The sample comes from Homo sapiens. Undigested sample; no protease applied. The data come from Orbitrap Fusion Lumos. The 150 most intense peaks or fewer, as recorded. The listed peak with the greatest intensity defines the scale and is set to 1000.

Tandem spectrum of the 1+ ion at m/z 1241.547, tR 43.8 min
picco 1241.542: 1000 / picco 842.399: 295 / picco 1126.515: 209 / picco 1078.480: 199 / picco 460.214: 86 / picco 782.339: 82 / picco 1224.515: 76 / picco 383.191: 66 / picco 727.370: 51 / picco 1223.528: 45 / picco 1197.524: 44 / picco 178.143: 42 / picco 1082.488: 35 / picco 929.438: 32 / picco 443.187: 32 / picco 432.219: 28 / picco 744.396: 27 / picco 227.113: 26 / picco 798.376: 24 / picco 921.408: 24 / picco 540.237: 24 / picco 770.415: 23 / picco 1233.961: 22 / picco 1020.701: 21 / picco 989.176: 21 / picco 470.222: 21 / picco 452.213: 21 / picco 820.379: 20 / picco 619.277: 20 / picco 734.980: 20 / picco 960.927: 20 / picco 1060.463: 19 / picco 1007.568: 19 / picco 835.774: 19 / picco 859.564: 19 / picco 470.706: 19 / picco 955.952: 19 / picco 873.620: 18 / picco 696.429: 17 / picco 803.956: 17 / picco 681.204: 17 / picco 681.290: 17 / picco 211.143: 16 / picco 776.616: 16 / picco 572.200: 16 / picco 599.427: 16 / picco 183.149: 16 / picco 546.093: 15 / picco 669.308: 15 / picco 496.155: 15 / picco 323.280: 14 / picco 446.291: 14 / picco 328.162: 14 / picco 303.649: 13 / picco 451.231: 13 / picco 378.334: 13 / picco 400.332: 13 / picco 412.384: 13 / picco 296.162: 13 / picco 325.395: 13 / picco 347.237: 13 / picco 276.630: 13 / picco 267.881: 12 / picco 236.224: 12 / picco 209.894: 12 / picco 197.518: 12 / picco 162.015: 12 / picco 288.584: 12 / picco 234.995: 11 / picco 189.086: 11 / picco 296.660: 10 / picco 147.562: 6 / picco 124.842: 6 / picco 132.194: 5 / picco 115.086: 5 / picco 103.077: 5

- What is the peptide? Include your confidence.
  DTSRPLGDSMY (0.99)

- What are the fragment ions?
  1241.542 is prec; 842.399 is b8; 1126.515 is y10; 460.214 is b4; 782.339 is y7; 1224.515 is prec-NH3; 383.191 is internal PLGD; 727.370 is b7; 1223.528 is prec-H2O; 929.438 is b9; 432.219 is a4; 921.408 is y8-NH3; 540.237 is b5-NH3; 470.222 is internal PLGDS; 1060.463 is b10; 211.143 is internal PL; 572.200 is y5; 183.149 is internal PL-CO; 189.086 is a2

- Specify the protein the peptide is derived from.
  Next to BRCA1 gene 1 protein (NBR1, Q14596), residues 741 to 751.